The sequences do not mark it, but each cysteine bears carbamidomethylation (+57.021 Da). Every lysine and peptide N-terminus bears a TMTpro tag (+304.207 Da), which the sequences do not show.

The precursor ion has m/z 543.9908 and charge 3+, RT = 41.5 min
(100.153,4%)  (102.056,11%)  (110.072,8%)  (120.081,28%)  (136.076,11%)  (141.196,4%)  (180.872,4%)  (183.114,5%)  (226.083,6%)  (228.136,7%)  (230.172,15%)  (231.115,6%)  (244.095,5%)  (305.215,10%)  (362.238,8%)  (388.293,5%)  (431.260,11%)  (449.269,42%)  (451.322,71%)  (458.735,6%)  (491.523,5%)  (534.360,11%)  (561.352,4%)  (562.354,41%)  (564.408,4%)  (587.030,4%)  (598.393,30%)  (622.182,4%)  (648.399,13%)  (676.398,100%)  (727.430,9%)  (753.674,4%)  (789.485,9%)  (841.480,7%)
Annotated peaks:
451.322: y1 +K
598.393: y2 +F
727.430: y3 +E
841.480: y4 +N
362.238: b1 +G
449.269: b2 +S
562.354: b3 +L
676.398: b4 +N
789.485: b5 +I
431.260: b2-H2O
534.360: a3
648.399: a4
226.083: internal NE-H2O
228.136: internal LN
244.095: internal NE
102.056: E immonium
120.081: F immonium
305.215: tag ion
Candidates:
1. GSLNINEFK	0.99
Calculated mass: 1628.9383 Da; Error: +7.5 ppm; Explained intensity: 82%; Backbone bonds with an ion: 8 of 8; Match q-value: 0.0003; Protein's organism: Mus musculus; Neutral mass: 1628.951 Da; Stretches of unproven order: none

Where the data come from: The specimen is from Mus musculus. Sample conditions: material: medial prefrontal cortex. Enzyme: trypsin. Data were collected on Orbitrap Fusion Lumos.